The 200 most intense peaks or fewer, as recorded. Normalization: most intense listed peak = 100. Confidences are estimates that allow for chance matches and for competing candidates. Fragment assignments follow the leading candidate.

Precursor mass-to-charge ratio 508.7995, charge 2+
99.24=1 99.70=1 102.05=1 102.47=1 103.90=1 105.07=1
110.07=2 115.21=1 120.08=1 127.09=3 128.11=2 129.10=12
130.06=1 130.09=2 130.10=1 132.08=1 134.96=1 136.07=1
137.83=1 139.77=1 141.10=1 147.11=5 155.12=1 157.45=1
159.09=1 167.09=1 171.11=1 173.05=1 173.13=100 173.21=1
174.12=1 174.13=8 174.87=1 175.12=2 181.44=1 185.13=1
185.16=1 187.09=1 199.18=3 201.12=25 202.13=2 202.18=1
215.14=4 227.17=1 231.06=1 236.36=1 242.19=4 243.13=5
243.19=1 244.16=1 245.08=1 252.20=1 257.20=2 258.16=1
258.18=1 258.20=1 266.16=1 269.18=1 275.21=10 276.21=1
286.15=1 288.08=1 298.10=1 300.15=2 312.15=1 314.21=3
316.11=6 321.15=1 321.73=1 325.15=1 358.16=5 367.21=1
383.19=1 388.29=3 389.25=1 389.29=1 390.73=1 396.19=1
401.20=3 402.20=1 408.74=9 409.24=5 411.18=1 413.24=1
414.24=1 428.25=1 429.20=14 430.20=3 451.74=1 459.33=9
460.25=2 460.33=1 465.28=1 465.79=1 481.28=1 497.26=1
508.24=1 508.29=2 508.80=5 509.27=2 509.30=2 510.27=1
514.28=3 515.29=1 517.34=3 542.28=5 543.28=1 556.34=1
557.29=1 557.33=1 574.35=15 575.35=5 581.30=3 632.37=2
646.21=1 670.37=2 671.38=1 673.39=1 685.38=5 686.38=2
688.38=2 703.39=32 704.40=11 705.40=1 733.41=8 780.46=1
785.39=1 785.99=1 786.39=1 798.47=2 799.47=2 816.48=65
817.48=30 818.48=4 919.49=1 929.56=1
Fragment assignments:
y(1) +K	147.11
y(2) +K	275.21
y(3) +L	388.29
y(4) +A	459.33
y(5) +N[Deamidated]	574.35
y(6) +E	703.39
y(7) +I	816.48
y(7)++	408.74
y(8) +I	929.56
y(8)++	465.28
b(2) +SI	201.12
b(3) +I	314.21
y(1)-H2O	129.10
y(1)-NH3	130.09
y(2)-H2O	257.20
y(2)-NH3	258.18
y(5)-NH3	557.33
y(6)-H2O	685.38
y(7)-H2O	798.47
a(2)	173.13
parent++	508.80
AL internal	185.13
II-CO internal	199.18
IE-CO internal	215.14
II internal	227.17
LK internal	242.19
IE internal	243.13
EN[Deamidated] internal	245.08
EN[Deamidated]A-H2O internal	298.10
N[Deamidated]AL internal	300.15
EN[Deamidated]A internal	316.11
IEN[Deamidated] internal	358.16
N[Deamidated]ALK internal	428.25
IEN[Deamidated]A internal	429.20
imm E	102.05
y(1)-H2O iso1	130.10
a(2) iso1	174.13
b(2) iso1	202.13
LK internal iso1	243.19
y(2)-H2O iso1	258.20
y(2) iso1	276.21
y(3) iso1	389.29
y(7)++ iso1	409.24
IEN[Deamidated]A internal iso1	430.20
y(4) iso1	460.33
y(8)++ iso1	465.79
parent++ iso1	509.30
y(5) iso1	575.35
y(6)-H2O iso1	686.38
y(6) iso1	704.40
y(6) iso2	705.40
y(7)-H2O iso1	799.47
y(7) iso1	817.48
y(7) iso2	818.48
Assignment: SIIEN[Deamidated]ALKK [99%]
Modified residues: deamidation on N5
Calculated mass: 1015.5914 Da
Mass error: -6.8 ppm
Intensity explained: 83%
Backbone bonds with an ion: 8 of 8
Protein: ATPase AAA-2 domain protein (Fjoh_2583, A5FGR7)
Position in protein: 719-727
Neutral mass: 1015.584 Da
Order taken from the database: none

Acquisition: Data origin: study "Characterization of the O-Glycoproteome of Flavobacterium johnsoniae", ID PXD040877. Species of origin: Flavobacterium johnsoniae UW101. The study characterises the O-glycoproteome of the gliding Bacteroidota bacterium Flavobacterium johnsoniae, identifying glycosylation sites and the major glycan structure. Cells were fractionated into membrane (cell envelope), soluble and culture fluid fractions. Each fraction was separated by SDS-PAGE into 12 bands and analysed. Sample details: strain: UW101; material: soluble fraction; extract: SDS-PAGE gel bands, trypsin digest. Digestion enzyme: trypsin. The instrument in this experiment was Orbitrap Fusion Lumos.